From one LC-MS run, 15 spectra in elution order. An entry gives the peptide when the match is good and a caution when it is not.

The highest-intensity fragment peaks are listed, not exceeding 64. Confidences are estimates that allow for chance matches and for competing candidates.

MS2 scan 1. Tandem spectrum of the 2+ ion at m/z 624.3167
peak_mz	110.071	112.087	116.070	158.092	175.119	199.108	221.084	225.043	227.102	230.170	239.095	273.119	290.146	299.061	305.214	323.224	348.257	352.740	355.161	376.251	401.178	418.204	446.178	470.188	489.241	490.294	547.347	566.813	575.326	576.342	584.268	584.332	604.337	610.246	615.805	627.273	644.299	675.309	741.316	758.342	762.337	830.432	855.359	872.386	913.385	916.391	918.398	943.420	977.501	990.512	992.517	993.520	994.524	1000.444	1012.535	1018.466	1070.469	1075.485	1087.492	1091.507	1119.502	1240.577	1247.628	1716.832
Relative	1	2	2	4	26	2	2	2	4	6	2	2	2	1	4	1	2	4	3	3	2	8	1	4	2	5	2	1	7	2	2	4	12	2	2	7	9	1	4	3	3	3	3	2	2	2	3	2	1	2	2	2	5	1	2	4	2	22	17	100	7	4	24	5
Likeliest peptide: [TMTpro]-ANNPEQN[Deamidated]R (near certain)
Modified residues: a TMTpro tag on the N-terminus and deamidation on N7
Monoisotopic mass: 1246.6227 Da
Taxon: Mus musculus
Order taken from the database: P4-E5
Assignments: 175.119 y1 | 1247.628 precursor | 604.337 b3 | 644.299 y5 | 418.204 y3 | 627.273 y5-NH3 | 490.294 b2 | 470.188 internal PEQN[Deamidated] | 158.092 y1-NH3 | 305.214 intact tag | 741.316 y6-NH3 | 355.161 internal PEQ | 376.251 b1 | 830.432 b5 | 855.359 y7-NH3 | 758.342 y6 | 872.386 y7 | 401.178 y3-NH3 | 576.342 a3 | 273.119 y2-NH3 | 112.087 immonium R-NH3 | 348.257 a1 | 290.146 y2 | 615.805 precursor-NH3++

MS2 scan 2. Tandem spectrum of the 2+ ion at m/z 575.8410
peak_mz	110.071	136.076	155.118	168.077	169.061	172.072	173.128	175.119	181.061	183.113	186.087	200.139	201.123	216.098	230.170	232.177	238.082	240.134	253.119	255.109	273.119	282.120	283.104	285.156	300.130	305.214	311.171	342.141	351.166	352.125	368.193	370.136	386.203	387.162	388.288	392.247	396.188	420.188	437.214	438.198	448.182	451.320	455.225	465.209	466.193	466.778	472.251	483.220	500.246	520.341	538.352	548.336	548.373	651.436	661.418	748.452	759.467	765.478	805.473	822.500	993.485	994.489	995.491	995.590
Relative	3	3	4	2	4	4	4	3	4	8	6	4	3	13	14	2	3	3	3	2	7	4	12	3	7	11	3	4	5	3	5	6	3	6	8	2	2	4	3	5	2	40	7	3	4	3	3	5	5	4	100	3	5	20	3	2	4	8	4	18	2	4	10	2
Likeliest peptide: ISQGNISK[TMTpro] (near certain)
Modified residues: a TMTpro tag on K8
Monoisotopic mass: 1149.6678 Da
Taxon: Mus musculus
Order taken from the database: I1-S2
Assignments: 538.352 y2 | 451.320 y1 | 651.436 y3 | 822.500 y5 | 216.098 internal SQ | 305.214 intact tag | 183.113 b2-H2O | 765.478 y4 | 300.130 internal QGN | 273.119 internal SQG | 186.087 internal QG | 387.162 internal SQGN | 500.246 b5 | 483.220 b5-NH3 | 368.193 b4-H2O | 173.128 a2 | 172.072 internal GN | 805.473 y5-NH3 | 520.341 y2-H2O | 311.171 b3-H2O | 201.123 b2 | 285.156 internal GNI | 466.778 y6-H2O++ | 386.203 b4 | 472.251 a5 | 255.109 internal SQG-H2O | 748.452 y4-NH3

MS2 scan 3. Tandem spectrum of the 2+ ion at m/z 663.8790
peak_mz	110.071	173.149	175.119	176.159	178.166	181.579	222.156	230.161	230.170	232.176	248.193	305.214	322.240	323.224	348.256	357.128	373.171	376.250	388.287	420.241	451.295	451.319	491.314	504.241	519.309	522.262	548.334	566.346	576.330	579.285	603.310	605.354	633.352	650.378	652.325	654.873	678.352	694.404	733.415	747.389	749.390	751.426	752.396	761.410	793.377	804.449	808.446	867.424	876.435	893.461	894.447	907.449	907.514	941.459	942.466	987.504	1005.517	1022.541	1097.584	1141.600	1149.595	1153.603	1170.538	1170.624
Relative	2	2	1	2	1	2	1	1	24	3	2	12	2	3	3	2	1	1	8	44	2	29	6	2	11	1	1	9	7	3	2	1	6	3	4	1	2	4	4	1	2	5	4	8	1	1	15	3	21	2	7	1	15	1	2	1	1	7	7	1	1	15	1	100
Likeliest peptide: [TMTpro]-DVGGQDK[TMTpro] (near certain)
Modified residues: a TMTpro tag on the N-terminus and a TMTpro tag on K7
Monoisotopic mass: 1325.7436 Da
Cleavage: one end was not made by the enzyme
Order taken from the database: none
Assignments: 420.241 b1 | 451.319 y1 | 876.435 b6 | 808.446 y5 | 907.514 y6 | 305.214 intact tag | 519.309 b2 | 566.346 y2 | 761.410 b5 | 576.330 b3 | 491.314 a2 | 633.352 b4 | 751.426 y4 | 733.415 y4-H2O | 694.404 y3 | 548.334 a3 | 605.354 a4 | 654.873 precursor-H2O++

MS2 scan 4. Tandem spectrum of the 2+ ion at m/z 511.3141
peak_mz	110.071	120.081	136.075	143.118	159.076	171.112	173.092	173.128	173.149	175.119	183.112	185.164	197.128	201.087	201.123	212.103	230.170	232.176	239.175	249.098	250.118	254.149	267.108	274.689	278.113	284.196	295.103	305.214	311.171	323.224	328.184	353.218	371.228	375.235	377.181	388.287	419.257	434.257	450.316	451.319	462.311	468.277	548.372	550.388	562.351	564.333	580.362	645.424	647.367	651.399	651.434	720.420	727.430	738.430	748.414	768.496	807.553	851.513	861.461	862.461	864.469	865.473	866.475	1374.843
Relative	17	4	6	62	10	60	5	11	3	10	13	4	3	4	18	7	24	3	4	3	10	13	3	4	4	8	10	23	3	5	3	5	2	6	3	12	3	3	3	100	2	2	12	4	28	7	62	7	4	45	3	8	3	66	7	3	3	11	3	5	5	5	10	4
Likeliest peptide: AVLSAEK[TMTpro] (near certain)
Modified residues: a TMTpro tag on K7
Monoisotopic mass: 1020.6140 Da
Order taken from the database: A1-V2
Assignments: 451.319 y1 | 738.430 y4 | 580.362 y2 | 143.118 a2 | 171.112 b2 | 651.399 y3 | 562.351 y2-H2O | 305.214 intact tag | 201.123 internal LS | 183.112 internal LS-H2O | 173.128 internal LS-CO | 851.513 y5 | 159.076 internal SA | 284.196 b3 | 720.420 y4-H2O | 353.218 b4-H2O | 173.092 internal AE-CO | 201.087 internal AE | 371.228 b4

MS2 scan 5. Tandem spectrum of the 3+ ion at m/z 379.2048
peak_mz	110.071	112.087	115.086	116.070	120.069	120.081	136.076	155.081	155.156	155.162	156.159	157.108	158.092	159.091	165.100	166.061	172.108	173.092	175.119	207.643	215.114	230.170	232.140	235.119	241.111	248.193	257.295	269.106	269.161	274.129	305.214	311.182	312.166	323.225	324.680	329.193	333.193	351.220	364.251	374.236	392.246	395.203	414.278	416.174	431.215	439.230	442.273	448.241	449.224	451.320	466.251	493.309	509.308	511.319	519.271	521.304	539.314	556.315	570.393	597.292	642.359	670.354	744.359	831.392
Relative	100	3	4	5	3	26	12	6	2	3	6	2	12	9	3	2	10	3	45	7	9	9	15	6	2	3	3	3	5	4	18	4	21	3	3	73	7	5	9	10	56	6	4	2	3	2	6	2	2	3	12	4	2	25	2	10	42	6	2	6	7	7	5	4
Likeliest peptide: [TMTpro]-SFMHPGR (near certain)
Modified residues: a TMTpro tag on the N-terminus
Monoisotopic mass: 1134.5929 Da
Taxon: Mus musculus
Cleavage: one end was not made by the enzyme
Order taken from the database: none
Assignments: 110.071 immonium H | 329.193 y3 | 392.246 b1 | 175.119 y1 | 539.314 b2 | 120.081 immonium F | 511.319 a2 | 312.166 y3-NH3 | 305.214 intact tag | 232.140 y2 | 158.092 y1-NH3 | 466.251 y4 | 521.304 b2-H2O | 215.114 y2-NH3 | 364.251 a1 | 670.354 b3 | 642.359 a3 | 235.119 internal HP | 597.292 y5 | 395.203 b4-H2O++ | 155.081 internal PG | 744.359 y6 | 311.182 y3-H2O | 269.106 internal MH | 165.100 y3++ | 112.087 immonium R-NH3 | 416.174 internal FMH | 448.241 y4-H2O | 157.108 y1-H2O | 241.111 internal MH-CO | 449.224 y4-NH3

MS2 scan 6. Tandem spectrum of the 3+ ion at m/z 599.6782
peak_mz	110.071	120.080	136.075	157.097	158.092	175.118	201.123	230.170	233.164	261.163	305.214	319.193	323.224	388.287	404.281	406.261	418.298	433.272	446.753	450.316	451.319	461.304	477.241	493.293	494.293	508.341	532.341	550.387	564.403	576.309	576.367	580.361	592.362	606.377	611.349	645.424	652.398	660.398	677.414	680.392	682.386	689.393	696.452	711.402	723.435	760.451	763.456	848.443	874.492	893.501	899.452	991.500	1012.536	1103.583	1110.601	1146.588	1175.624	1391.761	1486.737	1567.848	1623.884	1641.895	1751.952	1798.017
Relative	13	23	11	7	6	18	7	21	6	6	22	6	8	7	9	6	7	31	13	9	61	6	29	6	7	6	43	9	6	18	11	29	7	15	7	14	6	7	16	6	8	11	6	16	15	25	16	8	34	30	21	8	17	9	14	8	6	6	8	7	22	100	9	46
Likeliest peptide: [TMTpro]-TSLALDESLFR[Dimethyl]GR (likely)
Assignments: 874.492 y7-H2O | 120.080 immonium F | 305.214 intact tag | 175.118 y1 | 763.456 y6 | 677.414 b4 | 606.377 b3 | 446.753 y7++ | 1103.583 b8-H2O | 493.293 b2 | 406.261 b1 | 158.092 y1-NH3 | 1391.761 y12

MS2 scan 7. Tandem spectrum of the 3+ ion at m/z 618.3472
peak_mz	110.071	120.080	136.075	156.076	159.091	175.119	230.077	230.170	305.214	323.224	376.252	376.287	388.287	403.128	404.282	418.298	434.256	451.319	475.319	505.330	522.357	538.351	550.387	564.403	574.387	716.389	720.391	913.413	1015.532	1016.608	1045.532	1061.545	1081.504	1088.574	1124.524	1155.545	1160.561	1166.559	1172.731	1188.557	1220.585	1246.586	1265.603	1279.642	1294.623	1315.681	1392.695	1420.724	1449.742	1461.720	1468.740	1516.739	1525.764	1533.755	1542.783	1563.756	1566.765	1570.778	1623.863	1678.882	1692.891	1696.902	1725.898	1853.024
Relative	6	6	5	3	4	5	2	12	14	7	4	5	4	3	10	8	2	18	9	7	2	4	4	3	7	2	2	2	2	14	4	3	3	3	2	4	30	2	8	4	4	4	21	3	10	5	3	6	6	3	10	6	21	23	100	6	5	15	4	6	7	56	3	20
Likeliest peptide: [TMTpro]-VAVIQFSEDSK[TMTpro] with a sodium ion in place of a proton (+21.982 Da) (unlocalised) (toss-up)
Assignments: 1853.024 precursor | 451.319 y1 | 305.214 intact tag | 404.282 b1 | 475.319 b2 | 574.387 b3 | 1449.742 y10 | 120.080 immonium F | 376.287 a1 | 1315.681 b9 | 538.351 y2 | 1279.642 y8 | 1166.559 y7

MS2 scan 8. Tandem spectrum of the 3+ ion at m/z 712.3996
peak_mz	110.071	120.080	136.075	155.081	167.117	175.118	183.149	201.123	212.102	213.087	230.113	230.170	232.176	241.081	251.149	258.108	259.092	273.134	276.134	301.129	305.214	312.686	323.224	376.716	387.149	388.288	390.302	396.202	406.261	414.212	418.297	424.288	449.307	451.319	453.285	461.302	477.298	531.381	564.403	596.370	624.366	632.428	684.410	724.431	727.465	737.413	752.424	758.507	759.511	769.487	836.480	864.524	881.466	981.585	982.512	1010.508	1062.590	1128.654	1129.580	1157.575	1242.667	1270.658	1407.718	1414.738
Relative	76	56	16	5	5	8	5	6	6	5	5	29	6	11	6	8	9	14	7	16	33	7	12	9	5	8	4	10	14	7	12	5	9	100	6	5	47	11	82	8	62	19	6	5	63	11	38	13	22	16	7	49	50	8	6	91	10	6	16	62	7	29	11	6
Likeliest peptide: [TMTpro]-TAFQEEFIHYLK[TMTpro] with an M+1 precursor (near certain)
Modified residues: a TMTpro tag on the N-terminus and a TMTpro tag on K12
Monoisotopic mass: 2133.1756 Da
Taxon: Mus musculus
Order taken from the database: none
Assignments: 451.319 y1 | 1010.508 b6 | 564.403 y2 | 110.071 immonium H | 727.465 y3 | 1157.575 b7 | 624.366 b3 | 120.080 immonium F | 881.466 b5 | 864.524 y4 | 477.298 b2 | 752.424 b4 | 305.214 intact tag | 1270.658 b8 | 301.129 internal HY | 136.075 immonium Y | 1129.580 a7 | 273.134 internal HY-CO | 406.261 b1 | 241.081 internal EE-H2O | 1407.718 b9 | 259.092 internal EE | 449.307 a2 | 258.108 internal QE | 596.370 a3 | 414.212 internal IHY | 1242.667 a8 | 276.134 internal FQ | 251.149 internal IH | 982.512 a6 | 387.149 internal QEE | 230.113 internal QE-CO | 724.431 a4

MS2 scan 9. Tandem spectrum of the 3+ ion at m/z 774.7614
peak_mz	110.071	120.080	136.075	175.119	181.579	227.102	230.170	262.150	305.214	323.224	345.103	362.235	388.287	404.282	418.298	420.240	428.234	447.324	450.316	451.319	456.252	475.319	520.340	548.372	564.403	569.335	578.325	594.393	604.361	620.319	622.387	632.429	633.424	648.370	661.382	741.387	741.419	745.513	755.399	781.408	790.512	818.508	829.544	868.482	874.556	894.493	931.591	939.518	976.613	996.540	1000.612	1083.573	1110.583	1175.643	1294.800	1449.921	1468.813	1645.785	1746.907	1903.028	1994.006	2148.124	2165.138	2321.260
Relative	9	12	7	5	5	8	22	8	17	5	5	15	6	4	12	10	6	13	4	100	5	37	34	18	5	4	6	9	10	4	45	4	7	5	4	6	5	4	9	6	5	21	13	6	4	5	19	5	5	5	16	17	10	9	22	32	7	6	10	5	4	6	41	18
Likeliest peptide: [TMTpro]-DVTFSPATIEEELIK[TMTpro] + a sodium ion in place of a proton (+21.982 Da) (site open) (long shot)
Assignments: 451.319 y1 | 305.214 intact tag | 120.080 immonium F | 420.240 b1 | 1468.813 y10 | 1645.785 b12 | 564.403 y2 | 1903.028 y14

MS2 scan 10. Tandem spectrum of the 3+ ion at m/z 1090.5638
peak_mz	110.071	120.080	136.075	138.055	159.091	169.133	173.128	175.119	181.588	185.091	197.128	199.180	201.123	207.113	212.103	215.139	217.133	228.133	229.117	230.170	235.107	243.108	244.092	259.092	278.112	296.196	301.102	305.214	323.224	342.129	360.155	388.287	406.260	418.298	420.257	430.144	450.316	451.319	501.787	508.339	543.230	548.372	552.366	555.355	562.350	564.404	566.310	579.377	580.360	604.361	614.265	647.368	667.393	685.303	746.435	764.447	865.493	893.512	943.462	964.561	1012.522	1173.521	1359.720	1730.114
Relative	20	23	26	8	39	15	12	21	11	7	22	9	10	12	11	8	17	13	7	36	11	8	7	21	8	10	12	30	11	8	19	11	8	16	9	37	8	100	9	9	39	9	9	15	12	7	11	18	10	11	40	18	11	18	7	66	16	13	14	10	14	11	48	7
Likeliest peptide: [TMTpro]-IHIGNYEIDAWYFSPFPEDYGK[TMTpro] (likely)
Assignments: 451.319 y1 | 1359.720 b9 | 159.091 immonium W | 305.214 intact tag | 136.075 immonium Y | 120.080 immonium F | 110.071 immonium H | 418.298 b1 | 555.355 b2 | 1012.522 y6 | 566.310 b7++ | 420.257 b5++ | 508.339 y2 | 501.787 b6++ | 342.129 internal PED

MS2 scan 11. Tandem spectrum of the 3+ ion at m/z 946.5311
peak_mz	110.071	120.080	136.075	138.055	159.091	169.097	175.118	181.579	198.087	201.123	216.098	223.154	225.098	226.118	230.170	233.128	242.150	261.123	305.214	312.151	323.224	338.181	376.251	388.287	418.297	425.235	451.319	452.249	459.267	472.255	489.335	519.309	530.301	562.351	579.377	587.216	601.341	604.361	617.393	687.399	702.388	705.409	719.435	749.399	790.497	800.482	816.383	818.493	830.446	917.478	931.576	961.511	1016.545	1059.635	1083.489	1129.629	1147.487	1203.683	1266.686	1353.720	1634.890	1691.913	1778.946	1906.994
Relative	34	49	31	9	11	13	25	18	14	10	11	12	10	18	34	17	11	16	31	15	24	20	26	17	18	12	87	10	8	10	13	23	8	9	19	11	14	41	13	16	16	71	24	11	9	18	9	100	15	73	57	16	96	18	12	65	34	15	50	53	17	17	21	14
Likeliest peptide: [TMTpro]-ALDTLIQSGPALSHLVSQTAAQVGR (near certain)
Modified residues: a TMTpro tag on the N-terminus
Monoisotopic mass: 2836.5731 Da
Taxon: Mus musculus
Order taken from the database: P10-L12, Q22-G24
Assignments: 818.493 b5 | 1016.545 y10 | 917.478 y9 | 705.409 b4 | 1129.629 y11 | 931.576 b6 | 1353.720 y13 | 1266.686 y12 | 604.361 b3 | 110.071 immonium H | 305.214 intact tag | 376.251 b1 | 175.118 y1 | 1778.946 y18 | 338.181 internal LSH | 800.482 b5-H2O | 1059.635 b7 | 226.118 internal GPA | 1634.890 y16 | 1691.913 y17 | 687.399 b4-H2O | 702.388 y7 | 1203.683 b9 | 830.446 y8 | 601.341 y6 | 1906.994 y19 | 198.087 internal QS-H2O | 489.335 b2 | 169.097 internal PA | 242.150 internal IQ | 216.098 internal QS | 225.098 internal SH | 201.123 internal LS | 790.497 a5 | 459.267 y4 | 530.301 y5

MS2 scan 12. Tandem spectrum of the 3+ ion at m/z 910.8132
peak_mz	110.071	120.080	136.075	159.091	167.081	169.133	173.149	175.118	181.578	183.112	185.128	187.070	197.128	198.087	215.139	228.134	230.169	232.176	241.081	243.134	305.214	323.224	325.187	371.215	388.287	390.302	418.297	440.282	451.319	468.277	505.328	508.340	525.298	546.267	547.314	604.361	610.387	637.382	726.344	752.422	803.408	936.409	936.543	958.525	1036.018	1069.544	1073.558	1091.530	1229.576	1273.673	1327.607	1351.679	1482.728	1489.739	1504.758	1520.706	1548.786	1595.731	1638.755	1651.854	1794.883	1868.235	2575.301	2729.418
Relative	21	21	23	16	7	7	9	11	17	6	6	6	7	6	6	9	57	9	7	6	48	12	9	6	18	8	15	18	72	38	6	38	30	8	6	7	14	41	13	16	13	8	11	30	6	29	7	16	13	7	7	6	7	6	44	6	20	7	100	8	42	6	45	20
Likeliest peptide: [TMTpro]-YGINTTDIFQTVDLWEGK[TMTpro] and a sodium ion in place of a proton (+21.982 Da), position not fixed by the fragments (very likely)
Taxon: Mus musculus
Assignments: 451.319 y1 | 305.214 intact tag | 1794.883 b13 | 637.382 y3 | 508.340 y2 | 468.277 b1 | 525.298 b2 | 1069.544 b7 | 136.075 immonium Y | 120.080 immonium F | 1548.786 y10 | 440.282 a1 | 752.422 b4 | 159.091 immonium W | 610.387 a3 | 936.543 y5 | 1273.673 y8 | 1073.558 y6

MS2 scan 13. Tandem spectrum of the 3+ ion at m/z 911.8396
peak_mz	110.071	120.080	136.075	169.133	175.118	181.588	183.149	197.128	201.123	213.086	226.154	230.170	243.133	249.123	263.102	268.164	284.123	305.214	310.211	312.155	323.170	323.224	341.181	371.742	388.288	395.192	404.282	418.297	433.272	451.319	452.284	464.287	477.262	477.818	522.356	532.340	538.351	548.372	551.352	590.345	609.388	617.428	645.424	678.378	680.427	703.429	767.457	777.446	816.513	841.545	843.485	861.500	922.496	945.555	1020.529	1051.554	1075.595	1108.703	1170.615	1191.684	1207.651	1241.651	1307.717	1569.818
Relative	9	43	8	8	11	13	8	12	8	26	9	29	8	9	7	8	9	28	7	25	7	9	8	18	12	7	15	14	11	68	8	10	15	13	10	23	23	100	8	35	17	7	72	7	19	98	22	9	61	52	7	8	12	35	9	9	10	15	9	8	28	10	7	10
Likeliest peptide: [TMTpro]-GDLLIEFDVSFPDVISAASK[TMTpro] with an M+2 precursor (near certain)
Modified residues: a TMTpro tag on the N-terminus and a TMTpro tag on K20
Monoisotopic mass: 2730.4977 Da
Taxon: Mus musculus
Order taken from the database: G1-D2, F7-D8, V9-F11, P12-I15
Assignments: 703.429 b4 | 451.319 y1 | 816.513 b5 | 120.080 immonium F | 590.345 b3 | 945.555 b6 | 1207.651 b8 | 305.214 intact tag | 312.155 internal PDV | 538.351 y2 | 767.457 y5 | 680.427 y4 | 609.388 y3 | 477.262 b2 | 1191.684 y9

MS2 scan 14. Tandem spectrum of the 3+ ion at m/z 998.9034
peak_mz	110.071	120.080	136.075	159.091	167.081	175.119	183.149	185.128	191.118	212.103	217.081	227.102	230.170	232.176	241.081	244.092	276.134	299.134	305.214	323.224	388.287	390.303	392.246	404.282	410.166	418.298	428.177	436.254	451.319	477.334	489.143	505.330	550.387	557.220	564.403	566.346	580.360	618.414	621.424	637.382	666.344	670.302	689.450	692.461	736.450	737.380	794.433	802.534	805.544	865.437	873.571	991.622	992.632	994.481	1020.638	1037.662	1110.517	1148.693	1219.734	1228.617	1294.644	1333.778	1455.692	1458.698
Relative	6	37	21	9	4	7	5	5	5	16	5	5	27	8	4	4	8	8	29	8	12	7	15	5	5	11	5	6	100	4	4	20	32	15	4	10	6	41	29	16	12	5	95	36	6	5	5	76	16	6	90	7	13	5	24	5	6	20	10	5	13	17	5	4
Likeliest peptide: [TMTpro]-SILALAFQANPNSEEIWLAAVK[TMTpro] with an M+1 precursor (near certain)
Modified residues: a TMTpro tag on the N-terminus and a TMTpro tag on K22
Monoisotopic mass: 2992.6883 Da
Taxon: Mus musculus
Order taken from the database: P11-I16
Assignments: 451.319 y1 | 689.450 b4 | 873.571 b6 | 802.534 b5 | 618.414 b3 | 120.080 immonium F | 692.461 y4 | 550.387 y2 | 305.214 intact tag | 621.424 y3 | 1020.638 b7 | 1148.693 b8 | 505.330 b2 | 1333.778 b10 | 805.544 y5 | 212.103 internal NP | 392.246 b1 | 557.220 internal PNSEE | 992.632 y6 13C | 1219.734 b9 | 159.091 immonium W | 299.134 internal PNS | 276.134 internal FQ | 991.622 y6 | 428.177 internal PNSE | 185.128 internal LA | 670.302 internal PNSEEI | 217.081 internal SE | 477.334 a2

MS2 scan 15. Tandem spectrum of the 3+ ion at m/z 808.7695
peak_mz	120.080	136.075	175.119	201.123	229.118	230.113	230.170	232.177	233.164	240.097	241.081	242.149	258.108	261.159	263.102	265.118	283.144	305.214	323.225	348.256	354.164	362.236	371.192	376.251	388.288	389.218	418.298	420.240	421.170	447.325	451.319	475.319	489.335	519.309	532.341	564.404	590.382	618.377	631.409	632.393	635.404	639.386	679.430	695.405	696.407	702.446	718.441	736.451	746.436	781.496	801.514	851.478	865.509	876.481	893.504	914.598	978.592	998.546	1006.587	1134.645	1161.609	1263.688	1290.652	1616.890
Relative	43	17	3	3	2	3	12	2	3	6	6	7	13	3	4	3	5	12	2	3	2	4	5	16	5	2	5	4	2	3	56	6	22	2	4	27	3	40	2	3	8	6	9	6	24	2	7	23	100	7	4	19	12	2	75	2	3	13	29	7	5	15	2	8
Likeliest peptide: [TMTpro]-ALEQFLQEYFDGN[Deamidated]LK[TMTpro] (near certain)
Modified residues: a TMTpro tag on the N-terminus, deamidation on N13 and a TMTpro tag on K15
Monoisotopic mass: 2423.2870 Da
Taxon: Mus musculus
Order taken from the database: none
Assignments: 746.436 b4 | 893.504 b5 | 451.319 y1 | 120.080 immonium F | 618.377 b3 | 1006.587 b6 | 564.404 y2 | 736.451 y4 | 489.335 b2 | 851.478 y5 | 136.075 immonium Y | 376.251 b1 | 1263.688 b8 | 258.108 internal EQ | 998.546 y6 | 865.509 a5 | 305.214 intact tag | 679.430 y3 | 1134.645 b7 | 718.441 y4-H2O | 242.149 internal LQ | 240.097 internal EQ-H2O | 1161.609 y7 | 371.192 internal LEQ | 263.102 internal FD | 233.164 internal FL-CO | 978.592 a6 | 348.256 a1 | 590.382 a3 | 230.113 internal EQ-CO | 261.159 internal FL | 201.123 internal N[Deamidated]L-CO | 876.481 b5-NH3 | 421.170 internal QEY | 389.218 internal QFL | 1290.652 y8 | 229.118 internal N[Deamidated]L

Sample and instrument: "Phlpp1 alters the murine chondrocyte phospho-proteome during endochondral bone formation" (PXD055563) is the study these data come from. Sample origin: Mus musculus. Sample details: material: chondrocytes; extract: total protein (unenriched); fraction: 09. The digestion used trypsin. Acquisition was done on Orbitrap Fusion Lumos.